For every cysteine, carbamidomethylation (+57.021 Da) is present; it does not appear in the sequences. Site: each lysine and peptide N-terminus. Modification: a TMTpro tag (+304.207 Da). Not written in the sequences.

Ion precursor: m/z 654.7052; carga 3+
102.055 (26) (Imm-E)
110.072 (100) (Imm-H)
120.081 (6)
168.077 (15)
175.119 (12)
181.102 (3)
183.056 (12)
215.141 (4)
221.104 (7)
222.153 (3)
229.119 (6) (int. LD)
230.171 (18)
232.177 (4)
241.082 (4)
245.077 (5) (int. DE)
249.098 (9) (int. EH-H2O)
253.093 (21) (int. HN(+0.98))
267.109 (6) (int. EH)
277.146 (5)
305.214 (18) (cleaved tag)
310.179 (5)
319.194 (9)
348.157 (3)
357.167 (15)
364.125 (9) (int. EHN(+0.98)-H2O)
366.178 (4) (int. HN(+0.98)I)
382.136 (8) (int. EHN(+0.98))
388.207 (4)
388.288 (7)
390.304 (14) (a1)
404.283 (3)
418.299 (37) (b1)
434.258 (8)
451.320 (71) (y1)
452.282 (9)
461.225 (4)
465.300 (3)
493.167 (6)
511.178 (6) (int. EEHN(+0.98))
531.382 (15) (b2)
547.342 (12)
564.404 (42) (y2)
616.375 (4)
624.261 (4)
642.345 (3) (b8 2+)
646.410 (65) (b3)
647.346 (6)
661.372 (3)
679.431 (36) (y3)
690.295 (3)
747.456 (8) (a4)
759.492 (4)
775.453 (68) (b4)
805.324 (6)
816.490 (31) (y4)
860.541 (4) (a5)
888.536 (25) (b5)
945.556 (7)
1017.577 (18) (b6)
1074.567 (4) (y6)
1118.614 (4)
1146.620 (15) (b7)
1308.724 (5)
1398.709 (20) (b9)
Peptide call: ILDEIEEHN(+0.98)IK (prob. 99%)
PTMs: deamidation on N9; Elemental formula: C75[13C]14H146N16[15N]4O28; Precursor error: -1.5 ppm; Bonds covered: 10 of 10; Protein: Septin-2 (SEPTIN2, Q15019); Species: Homo sapiens; Stretches of unproven order: none

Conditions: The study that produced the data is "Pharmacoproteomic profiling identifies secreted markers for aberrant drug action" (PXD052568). Sample species: Homo sapiens. The sample: strain: HepaRG. The sample was digested using trypsin.